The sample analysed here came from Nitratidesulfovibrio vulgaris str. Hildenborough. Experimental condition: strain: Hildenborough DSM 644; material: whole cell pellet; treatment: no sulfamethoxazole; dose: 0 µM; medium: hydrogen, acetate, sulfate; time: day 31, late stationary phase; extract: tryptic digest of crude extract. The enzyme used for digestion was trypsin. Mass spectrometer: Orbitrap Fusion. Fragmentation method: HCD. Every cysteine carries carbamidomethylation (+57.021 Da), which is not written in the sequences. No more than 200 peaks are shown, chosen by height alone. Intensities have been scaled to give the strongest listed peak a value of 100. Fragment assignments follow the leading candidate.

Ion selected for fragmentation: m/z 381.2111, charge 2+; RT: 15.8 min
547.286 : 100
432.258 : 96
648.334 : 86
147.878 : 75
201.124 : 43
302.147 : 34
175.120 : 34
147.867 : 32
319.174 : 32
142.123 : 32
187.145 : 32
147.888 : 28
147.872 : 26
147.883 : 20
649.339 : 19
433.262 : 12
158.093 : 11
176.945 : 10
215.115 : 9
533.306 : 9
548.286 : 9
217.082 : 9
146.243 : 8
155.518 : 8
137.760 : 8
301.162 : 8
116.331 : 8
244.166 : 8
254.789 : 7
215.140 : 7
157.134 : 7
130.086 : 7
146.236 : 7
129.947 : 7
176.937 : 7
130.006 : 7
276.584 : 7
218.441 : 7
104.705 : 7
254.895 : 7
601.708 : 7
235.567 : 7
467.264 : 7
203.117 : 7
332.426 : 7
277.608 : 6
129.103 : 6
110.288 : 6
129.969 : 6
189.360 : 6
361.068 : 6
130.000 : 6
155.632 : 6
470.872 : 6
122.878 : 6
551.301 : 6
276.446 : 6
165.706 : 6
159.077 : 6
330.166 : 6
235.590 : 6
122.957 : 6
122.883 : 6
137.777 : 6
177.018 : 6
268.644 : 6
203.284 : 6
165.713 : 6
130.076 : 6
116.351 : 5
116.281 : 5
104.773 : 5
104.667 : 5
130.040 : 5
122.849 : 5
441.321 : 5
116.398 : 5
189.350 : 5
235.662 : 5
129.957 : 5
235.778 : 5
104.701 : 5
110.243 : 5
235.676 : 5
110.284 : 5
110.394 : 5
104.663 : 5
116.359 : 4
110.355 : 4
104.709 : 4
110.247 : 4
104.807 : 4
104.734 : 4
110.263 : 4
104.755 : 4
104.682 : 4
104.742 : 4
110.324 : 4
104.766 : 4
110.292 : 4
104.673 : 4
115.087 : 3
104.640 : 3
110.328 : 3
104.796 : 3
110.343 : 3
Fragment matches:
175.12  y1 +R
319.17  y3 +SG
432.26  y4 +I
547.29  y5 +D
648.33  y6 +T
215.14  b2 +IT
330.17  b3 +D
158.09  y1-NH3
215.12  y2-NH3
301.16  y3-H2O
302.15  y3-NH3
187.15  a2
433.26  y4 isotope
548.29  y5 isotope
649.34  y6 isotope
Interpretation: ITDISGR 95%
Modifications: none
Formula: C31H56N10O12
Calculated monoisotopic mass: 760.4079 Da
Precursor error: -0.4 ppm
Share of listed intensity explained: 40%
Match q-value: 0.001
Organism: Nitratidesulfovibrio vulgaris
Observed mass: 760.408 Da